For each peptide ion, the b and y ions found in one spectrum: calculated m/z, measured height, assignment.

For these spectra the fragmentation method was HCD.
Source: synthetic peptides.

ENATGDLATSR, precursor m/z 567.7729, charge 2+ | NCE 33
175.119 168 y1
244.093 251 b2
262.151 60 y2
315.130 88 b3
363.199 216 y3
434.236 301 y4
547.320 439 y5
662.347 208 y6
719.368 999 y7
820.416 651 y8
891.453 356 y9

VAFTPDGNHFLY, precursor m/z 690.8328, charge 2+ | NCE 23
171.113 152 b2
182.081 256 y1
295.165 96 y2
318.181 205 b3
419.229 324 b4
481.722 246 y8²⁺
532.246 79 y9²⁺
543.754 45 b10²⁺
600.296 160 b11²⁺
605.780 161 y10²⁺
641.299 60 y11²⁺
962.437 999 y8
1063.484 240 y9
1086.500 117 b10
1199.584 83 b11
1210.553 198 y10
1281.590 34 y11

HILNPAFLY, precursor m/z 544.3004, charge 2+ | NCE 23
182.081 178 y1
251.150 8 b2
288.169 35 b5²⁺
295.165 364 y2
323.687 233 b6²⁺
364.234 6 b3
397.221 443 b7²⁺
442.234 45 y3
453.763 88 b8²⁺
478.277 73 b4
610.324 31 y5
646.367 369 b6
724.366 3 y6
793.436 999 b7
906.520 206 b8

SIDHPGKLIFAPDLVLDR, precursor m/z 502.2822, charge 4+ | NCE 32
175.119 290 y1
201.123 51 b2
202.119 28 y3²⁺
251.653 40 y4²⁺
290.146 168 y2
308.195 8 y5²⁺
316.150 12 b3
368.193 7 b7²⁺
403.230 999 y3
414.235 50 y7²⁺
424.735 10 b8²⁺
453.209 95 b4
467.282 34 y12³⁺
481.277 21 b9²⁺
502.298 719 y4
554.811 20 b10²⁺
590.330 166 b11²⁺
607.283 7 b6
611.337 9 b17³⁺
615.382 93 y5
638.856 22 b12²⁺
696.370 442 b13²⁺
730.409 74 y6
735.378 21 b7
752.912 101 b14²⁺
777.456 7 y14²⁺
802.446 5 b15²⁺
827.462 34 y7
848.462 22 b8
961.547 62 b9
1108.615 38 b10
1179.652 49 b11
1391.732 8 b13

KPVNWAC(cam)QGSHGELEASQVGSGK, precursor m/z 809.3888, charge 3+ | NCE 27
147.113 210 y1
204.134 291 y2
226.155 441 b2
291.166 220 y3
325.223 250 b3
348.188 718 y4
447.256 373 y5
625.346 165 b5
633.296 598 b11²⁺
649.820 493 y13²⁺
661.807 419 b12²⁺
662.347 257 y7
693.336 189 y14²⁺
721.847 257 y15²⁺
726.328 999 b13²⁺
733.384 503 y8
782.870 339 b14²⁺
847.391 743 b15²⁺
862.427 515 y9
865.892 252 y17²⁺
882.910 452 b16²⁺
901.410 565 y18²⁺
926.426 283 b17²⁺
975.511 390 y10
990.455 473 b18²⁺
994.450 579 y19²⁺
1039.989 333 b19²⁺
1041.493 303 b9
1051.471 692 y20²⁺
1068.500 234 b20²⁺
1101.006 553 y21²⁺
1104.553 306 y11
1112.016 161 b21²⁺
1128.526 223 b10
1140.527 245 b22²⁺
1149.532 866 y22²⁺
1161.575 841 y12

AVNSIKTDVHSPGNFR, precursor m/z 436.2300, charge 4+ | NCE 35
171.113 164 b2
175.119 227 y1
285.156 18 b3
295.656 208 y5²⁺
305.159 21 y8³⁺
322.187 34 y2
339.172 26 y6²⁺
372.188 16 b4
407.701 145 y7²⁺
415.224 9 b8²⁺
419.883 7 y11³⁺
436.230 105 b13³⁺
436.230 105 y3
457.236 69 y8²⁺
457.577 10 y12³⁺
474.244 10 b14³⁺
486.588 18 y13³⁺
493.252 188 y4
514.749 24 y9²⁺
524.602 33 y14³⁺
565.273 107 y10²⁺
590.305 999 y5
629.320 174 y11²⁺
677.337 544 y6
685.862 42 y12²⁺
729.378 39 y13²⁺
786.400 14 y14²⁺
814.395 116 y7
829.441 14 b8
913.464 33 y8
1028.491 33 y9
1129.538 39 y10

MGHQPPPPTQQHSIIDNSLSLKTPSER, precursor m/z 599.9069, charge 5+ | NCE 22
175.119 12 y1
227.597 11 b4²⁺
276.123 93 b5²⁺
324.650 661 b6²⁺
326.128 7 b3
373.176 274 b7²⁺
421.703 18 b8²⁺
446.212 13 b12³⁺
454.187 65 b4
459.256 23 y8²⁺
472.226 10 b9²⁺
487.263 11 y13³⁺
488.246 19 y4
515.798 13 y9²⁺
551.240 158 b5
589.294 51 y5
616.336 21 y11²⁺
648.292 88 b6
673.849 24 y12²⁺
685.027 28 y18³⁺
718.710 99 y19³⁺
730.391 38 y13²⁺
751.061 999 y20³⁺
768.872 11 b14²⁺
783.412 465 y21³⁺
786.933 15 y14²⁺
815.763 46 y22³⁺
830.449 20 y15²⁺
830.473 20 y7
848.114 22 y23³⁺
898.979 8 y16²⁺

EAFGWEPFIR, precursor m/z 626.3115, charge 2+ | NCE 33
175.119 101 y1
201.087 211 b2
288.203 22 y2
348.155 21 b3
405.177 14 b4
424.227 18 y6²⁺
435.271 25 y3
526.272 10 y8²⁺
532.324 999 y4
591.256 12 b5
661.367 539 y5
720.299 9 b6
847.446 328 y6
904.468 809 y7
1051.536 267 y8
1122.573 15 y9

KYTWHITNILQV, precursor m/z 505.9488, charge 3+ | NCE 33
118.086 347 y1
246.145 130 y2
292.166 21 b2
358.679 32 b5²⁺
393.213 19 b3
415.221 33 b6²⁺
465.745 79 b7²⁺
522.767 999 b8²⁺
562.317 8 y9²⁺
579.309 894 b9²⁺
612.840 12 y10²⁺
635.851 113 b10²⁺
699.880 18 b11²⁺
716.352 56 b5
829.436 67 b6
930.483 26 b7
1044.526 107 b8
1157.610 68 b9
1270.694 18 b10

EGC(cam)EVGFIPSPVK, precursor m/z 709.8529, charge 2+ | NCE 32
147.113 118 y1
187.071 26 b2
246.181 15 y2
343.234 377 y3
347.102 204 b3
430.266 92 y4
476.145 104 b4
527.319 969 y5
575.213 34 b5
616.821 12 y11²⁺
632.234 14 b6
640.403 207 y6
779.303 30 b7
787.471 129 y7
844.493 999 y8
892.387 13 b8
943.561 341 y9
1072.604 153 y10
1289.656 12 y12

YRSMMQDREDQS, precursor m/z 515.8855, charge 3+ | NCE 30
106.050 215 y1
234.108 10 y2
269.626 18 b4²⁺
320.172 27 b2
335.146 15 b5²⁺
399.175 9 b6²⁺
407.204 80 b3
534.739 70 b8²⁺
538.244 474 b4
599.261 80 b9²⁺
634.279 18 y5
656.774 999 b10²⁺
669.285 228 b5
720.803 441 b11²⁺
749.306 48 y6
797.343 22 b6
877.365 32 y7
912.370 20 b7

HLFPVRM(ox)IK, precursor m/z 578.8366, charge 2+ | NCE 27
147.113 50 y1
251.150 999 b2
260.197 11 y2
398.219 239 b3
407.232 12 y3
449.242 22 b7²⁺
453.765 24 y7²⁺
505.784 101 b8²⁺
510.307 103 y8²⁺
594.340 8 b5
662.402 7 y5
750.441 8 b6
759.455 456 y6
906.523 860 y7
1010.560 21 b8
1019.607 165 y8

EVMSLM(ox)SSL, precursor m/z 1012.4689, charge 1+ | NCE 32
219.134 135 y2
229.118 976 b2
306.166 81 y3
360.159 347 b3
447.191 484 b4
453.201 999 y4
560.275 313 b5
566.285 208 y5
653.317 98 y6
707.310 182 b6
784.358 168 y7